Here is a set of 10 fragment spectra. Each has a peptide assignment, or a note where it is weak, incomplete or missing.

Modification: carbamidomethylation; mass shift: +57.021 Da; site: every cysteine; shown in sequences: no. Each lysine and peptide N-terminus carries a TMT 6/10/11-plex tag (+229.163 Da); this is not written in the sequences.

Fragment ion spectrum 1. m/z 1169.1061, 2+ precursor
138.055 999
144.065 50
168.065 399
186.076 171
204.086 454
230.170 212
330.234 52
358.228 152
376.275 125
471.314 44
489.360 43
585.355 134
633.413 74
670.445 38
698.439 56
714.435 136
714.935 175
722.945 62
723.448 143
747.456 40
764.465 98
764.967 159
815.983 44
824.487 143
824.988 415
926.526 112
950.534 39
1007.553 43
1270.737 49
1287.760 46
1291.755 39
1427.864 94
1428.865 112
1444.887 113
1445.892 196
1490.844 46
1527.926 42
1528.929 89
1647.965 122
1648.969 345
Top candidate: QLNIN[Glycan:HexNAc2Hex3]GSLK
Posterior probability: 0.90
Elemental formula: C92[13C]8H171N17[15N]2O43 | Mass error: -0.5 ppm | Backbone bonds with an ion: 7 of 8 | Species: Drosophila melanogaster
Interpreted peaks: 376.275 -> y1, 489.360 -> y2, 633.413 -> y4, 747.456 -> y5, 358.228 -> b1, 471.314 -> b2, 585.355 -> b3, 698.439 -> b4, 330.234 -> a1, 670.445 -> a4, 138.055 -> HexNAc fragment oxonium, 144.065 -> HexNAc fragment oxonium, 168.065 -> HexNAc-2H2O oxonium, 186.076 -> HexNAc-H2O oxonium, 204.086 -> HexNAc oxonium, 722.945 -> Y0^2, 824.487 -> Y1^2, 1444.887 -> Y0, 1647.965 -> Y1, 230.170 -> whole tag, 1445.892 -> Y0 M+1

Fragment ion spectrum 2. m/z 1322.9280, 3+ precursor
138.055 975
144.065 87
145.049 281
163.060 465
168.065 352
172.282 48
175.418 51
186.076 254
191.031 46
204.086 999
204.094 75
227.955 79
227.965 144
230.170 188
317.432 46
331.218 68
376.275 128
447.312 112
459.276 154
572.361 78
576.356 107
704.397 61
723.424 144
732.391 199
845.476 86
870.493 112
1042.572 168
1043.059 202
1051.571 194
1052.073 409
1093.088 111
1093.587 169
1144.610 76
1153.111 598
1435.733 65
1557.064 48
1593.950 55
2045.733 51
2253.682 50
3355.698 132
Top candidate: TQLCLN[Glycan:HexNAc2Hex9]TTAFFEAK
Posterior probability: 0.90
Elemental formula: C159[13C]8H270N22[15N]2O82S | Mass error: -0.1 ppm | Backbone bonds with an ion: 11 of 13
Interpreted peaks: 376.275 -> y1, 447.312 -> y2, 576.356 -> y3, 723.424 -> y4, 870.493 -> y5, 1042.572 -> y7, 331.218 -> b1, 459.276 -> b2, 572.361 -> b3, 732.391 -> b4, 845.476 -> b5, 704.397 -> a4, 138.055 -> HexNAc fragment oxonium, 144.065 -> HexNAc fragment oxonium, 168.065 -> HexNAc-2H2O oxonium, 186.076 -> HexNAc-H2O oxonium, 204.086 -> HexNAc oxonium, 1051.571 -> Y0^2, 1153.111 -> Y1^2, 230.170 -> whole tag, 1052.073 -> Y0^2 M+1

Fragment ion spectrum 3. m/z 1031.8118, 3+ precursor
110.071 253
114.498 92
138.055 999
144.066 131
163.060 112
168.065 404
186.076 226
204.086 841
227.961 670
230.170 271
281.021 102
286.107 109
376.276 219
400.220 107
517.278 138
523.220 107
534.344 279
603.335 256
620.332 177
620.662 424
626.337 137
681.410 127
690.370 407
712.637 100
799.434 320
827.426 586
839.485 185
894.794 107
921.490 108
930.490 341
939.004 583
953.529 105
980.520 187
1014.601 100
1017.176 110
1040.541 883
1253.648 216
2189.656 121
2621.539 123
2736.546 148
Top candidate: IMESHPN[Glycan:HexNAc2Hex5]GTFSAK
Posterior probability: 0.90
Elemental formula: C123[13C]8H211N21[15N]2O59S | Mass error: -0.4 ppm | Backbone bonds with an ion: 8 of 12
Interpreted peaks: 376.276 -> y1, 534.344 -> y3, 681.410 -> y4, 839.485 -> y6, 953.529 -> y7, 603.335 -> b3, 690.370 -> b4, 827.426 -> b5, 517.278 -> y8-NH3^2, 799.434 -> a5, 138.055 -> HexNAc fragment oxonium, 144.066 -> HexNAc fragment oxonium, 168.065 -> HexNAc-2H2O oxonium, 186.076 -> HexNAc-H2O oxonium, 204.086 -> HexNAc oxonium, 626.337 -> Y0^3, 939.004 -> Y0^2, 1040.541 -> Y1^2, 110.071 -> imm. H, 230.170 -> whole tag

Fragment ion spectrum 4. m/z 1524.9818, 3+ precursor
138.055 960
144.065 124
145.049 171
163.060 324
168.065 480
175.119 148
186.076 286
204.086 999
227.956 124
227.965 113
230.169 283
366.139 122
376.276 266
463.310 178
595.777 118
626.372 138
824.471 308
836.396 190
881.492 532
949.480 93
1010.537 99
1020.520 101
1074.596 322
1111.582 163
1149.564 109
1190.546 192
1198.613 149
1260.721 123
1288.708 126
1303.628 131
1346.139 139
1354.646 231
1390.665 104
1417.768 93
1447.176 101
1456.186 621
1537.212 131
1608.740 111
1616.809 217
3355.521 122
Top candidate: QN[Glycan:HexNAc2Hex9]NSENALSCYSTEGPTYSK
Posterior probability: 0.90
Elemental formula: C178[13C]8H296N30[15N]2O97S | Mass error: +2.0 ppm | Backbone bonds with an ion: 9 of 19
Interpreted peaks: 376.276 -> y1, 463.310 -> y2, 626.372 -> y3, 824.471 -> y5, 881.492 -> y6, 1010.537 -> y7, 1111.582 -> y8, 1198.613 -> y9, 1608.740 -> y12, 138.055 -> HexNAc fragment oxonium, 144.065 -> HexNAc fragment oxonium, 168.065 -> HexNAc-2H2O oxonium, 186.076 -> HexNAc-H2O oxonium, 204.086 -> HexNAc oxonium, 366.139 -> HexHexNAc oxonium, 1354.646 -> Y0^2, 1456.186 -> Y1^2, 230.169 -> whole tag

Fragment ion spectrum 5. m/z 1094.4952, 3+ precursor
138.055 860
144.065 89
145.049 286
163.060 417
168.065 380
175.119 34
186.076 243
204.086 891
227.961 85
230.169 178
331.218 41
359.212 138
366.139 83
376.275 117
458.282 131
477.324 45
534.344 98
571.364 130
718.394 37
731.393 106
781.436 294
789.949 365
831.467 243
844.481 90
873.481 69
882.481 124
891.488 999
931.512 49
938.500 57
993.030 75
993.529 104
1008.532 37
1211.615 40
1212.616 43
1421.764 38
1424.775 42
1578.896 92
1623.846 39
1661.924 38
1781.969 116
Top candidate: EVLCLSN[Glycan:HexNAc2Hex8]GTK
Posterior probability: 0.90
Elemental formula: C126[13C]8H227N17[15N]2O71S | Mass error: -0.9 ppm | Backbone bonds with an ion: 9 of 9
Interpreted peaks: 376.275 -> y1, 477.324 -> y2, 534.344 -> y3, 1008.532 -> y7, 359.212 -> b1, 458.282 -> b2, 571.364 -> b3, 731.393 -> b4, 844.481 -> b5, 931.512 -> b6, 718.394 -> y5-NH3, 331.218 -> a1, 138.055 -> HexNAc fragment oxonium, 144.065 -> HexNAc fragment oxonium, 168.065 -> HexNAc-2H2O oxonium, 186.076 -> HexNAc-H2O oxonium, 204.086 -> HexNAc oxonium, 366.139 -> HexHexNAc oxonium, 789.949 -> Y0^2, 891.488 -> Y1^2, 993.030 -> Y2^2, 1578.896 -> Y0, 1781.969 -> Y1, 230.169 -> whole tag, 993.529 -> Y2^2 M+1

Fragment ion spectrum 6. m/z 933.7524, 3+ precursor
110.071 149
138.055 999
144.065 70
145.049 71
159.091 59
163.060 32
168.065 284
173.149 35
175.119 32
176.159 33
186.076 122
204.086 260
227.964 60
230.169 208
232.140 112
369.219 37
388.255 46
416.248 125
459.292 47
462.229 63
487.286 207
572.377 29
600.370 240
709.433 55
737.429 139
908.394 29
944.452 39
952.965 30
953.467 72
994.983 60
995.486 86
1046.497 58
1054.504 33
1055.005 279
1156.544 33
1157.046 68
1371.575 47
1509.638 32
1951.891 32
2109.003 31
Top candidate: WALHWNYN[Glycan:HexNAc2Hex3]ETEGR via the M+2 peak
Posterior probability: 0.90
Elemental formula: C118[13C]4H178N25[15N]O49 | Backbone bonds with an ion: 7 of 12 | Species: Drosophila melanogaster
Interpreted peaks: 175.119 -> y1, 232.140 -> y2, 462.229 -> y4, 416.248 -> b1, 487.286 -> b2, 600.370 -> b3, 737.429 -> b4, 369.219 -> b4^2, 388.255 -> a1, 459.292 -> a2, 572.377 -> a3, 709.433 -> a4, 138.055 -> HexNAc fragment oxonium, 144.065 -> HexNAc fragment oxonium, 168.065 -> HexNAc-2H2O oxonium, 186.076 -> HexNAc-H2O oxonium, 204.086 -> HexNAc oxonium, 952.965 -> Y0^2, 1054.504 -> Y1^2, 110.071 -> imm. H, 159.091 -> imm. W, 230.169 -> whole tag, 953.467 -> Y0^2 M+1, 1055.005 -> Y1^2 M+1

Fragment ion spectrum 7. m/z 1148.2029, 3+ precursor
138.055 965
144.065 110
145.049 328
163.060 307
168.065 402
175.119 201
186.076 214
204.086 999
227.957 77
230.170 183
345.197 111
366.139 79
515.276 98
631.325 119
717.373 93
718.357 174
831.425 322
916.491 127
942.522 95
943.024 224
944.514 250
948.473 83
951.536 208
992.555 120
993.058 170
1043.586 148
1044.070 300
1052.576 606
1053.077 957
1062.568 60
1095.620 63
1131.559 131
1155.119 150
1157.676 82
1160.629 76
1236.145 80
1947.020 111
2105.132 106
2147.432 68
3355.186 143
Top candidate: unidentified

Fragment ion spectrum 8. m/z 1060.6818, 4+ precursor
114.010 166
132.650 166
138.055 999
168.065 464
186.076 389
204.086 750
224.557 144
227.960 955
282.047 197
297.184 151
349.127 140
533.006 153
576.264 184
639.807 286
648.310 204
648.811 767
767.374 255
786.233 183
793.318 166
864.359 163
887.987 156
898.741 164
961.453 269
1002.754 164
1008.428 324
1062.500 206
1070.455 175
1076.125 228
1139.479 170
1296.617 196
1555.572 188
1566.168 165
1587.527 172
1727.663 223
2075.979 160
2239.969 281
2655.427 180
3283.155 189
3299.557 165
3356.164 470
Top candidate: ACDCGAASN[Glycan:HexNAc2Hex5]STQCDPHTGHCACK
Posterior probability: 0.90
Elemental formula: C157[13C]8H265N39[15N]2O78S5 | Mass error: +3.3 ppm | Backbone bonds with an ion: 7 of 22
Interpreted peaks: 767.374 -> y4, 961.453 -> y6, 1062.500 -> y7, 1296.617 -> y9, 648.811 -> y9^2, 576.264 -> b3, 793.318 -> b5, 864.359 -> b6, 1727.663 -> b14, 639.807 -> y9-H2O^2, 138.055 -> HexNAc fragment oxonium, 168.065 -> HexNAc-2H2O oxonium, 186.076 -> HexNAc-H2O oxonium, 204.086 -> HexNAc oxonium, 1008.428 -> Y0^3, 1076.125 -> Y1^3

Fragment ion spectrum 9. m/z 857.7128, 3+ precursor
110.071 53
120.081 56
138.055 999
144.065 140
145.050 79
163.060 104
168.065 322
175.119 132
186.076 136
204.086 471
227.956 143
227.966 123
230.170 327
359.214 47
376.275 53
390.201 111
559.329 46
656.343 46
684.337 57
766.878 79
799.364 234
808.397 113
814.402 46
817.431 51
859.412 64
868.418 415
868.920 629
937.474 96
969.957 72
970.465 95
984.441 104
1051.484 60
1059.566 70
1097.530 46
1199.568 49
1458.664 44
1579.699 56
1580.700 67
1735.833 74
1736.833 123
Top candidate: CFFDANLFNR, glycosylated (about 1038 Da of glycan, composition uncertain)
Posterior probability: 0.90
Interpreted peaks: 175.119 -> y1, 390.201 -> b1, 684.337 -> b3, 799.364 -> b4, 984.441 -> b6, 1097.530 -> b7, 656.343 -> a3, 138.055 -> HexNAc fragment oxonium, 144.065 -> HexNAc fragment oxonium, 168.065 -> HexNAc-2H2O oxonium, 186.076 -> HexNAc-H2O oxonium, 204.086 -> HexNAc oxonium, 766.878 -> Y0^2, 868.418 -> Y1^2, 969.957 -> Y2^2, 1735.833 -> Y1, 120.081 -> imm. F, 230.170 -> whole tag, 868.920 -> Y1^2 M+1, 970.465 -> Y2^2 M+1, 1736.833 -> Y1 M+1

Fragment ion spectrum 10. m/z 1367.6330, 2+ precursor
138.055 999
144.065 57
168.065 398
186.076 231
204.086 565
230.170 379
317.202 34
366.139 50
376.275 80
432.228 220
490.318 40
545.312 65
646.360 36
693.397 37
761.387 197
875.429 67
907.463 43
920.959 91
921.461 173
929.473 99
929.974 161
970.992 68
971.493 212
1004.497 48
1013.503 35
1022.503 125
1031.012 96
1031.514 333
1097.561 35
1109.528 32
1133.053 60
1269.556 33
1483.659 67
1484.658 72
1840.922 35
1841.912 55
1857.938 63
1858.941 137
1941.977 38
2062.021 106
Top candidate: SDITDNFSCVNK, glycosylated (about 876 Da of glycan, composition uncertain)
Posterior probability: 0.90
Interpreted peaks: 376.275 -> y1, 490.318 -> y2, 1097.561 -> y7, 317.202 -> b1, 432.228 -> b2, 545.312 -> b3, 646.360 -> b4, 761.387 -> b5, 875.429 -> b6, 1022.503 -> b7, 1109.528 -> b8, 1269.556 -> b9, 138.055 -> HexNAc fragment oxonium, 144.065 -> HexNAc fragment oxonium, 168.065 -> HexNAc-2H2O oxonium, 186.076 -> HexNAc-H2O oxonium, 204.086 -> HexNAc oxonium, 366.139 -> HexHexNAc oxonium, 929.473 -> Y0^2, 1031.012 -> Y1^2, 1857.938 -> Y0, 230.170 -> whole tag, 929.974 -> Y0^2 M+1, 1858.941 -> Y0 M+1

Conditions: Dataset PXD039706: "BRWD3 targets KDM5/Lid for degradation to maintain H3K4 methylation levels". The sample originates from Drosophila melanogaster. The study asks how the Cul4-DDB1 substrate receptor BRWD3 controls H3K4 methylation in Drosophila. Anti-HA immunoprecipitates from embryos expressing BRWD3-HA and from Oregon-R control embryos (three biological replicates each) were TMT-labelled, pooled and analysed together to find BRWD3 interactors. The sample: material: embryos; time: 18-24 h after egg laying; extract: anti-HA immunoprecipitation; mixed conditions: BRWD3-HA IP and Oregon-R control IP, 3 replicates each. The protease here was trypsin. MS2 spectra: HCD, acquired on Orbitrap Fusion.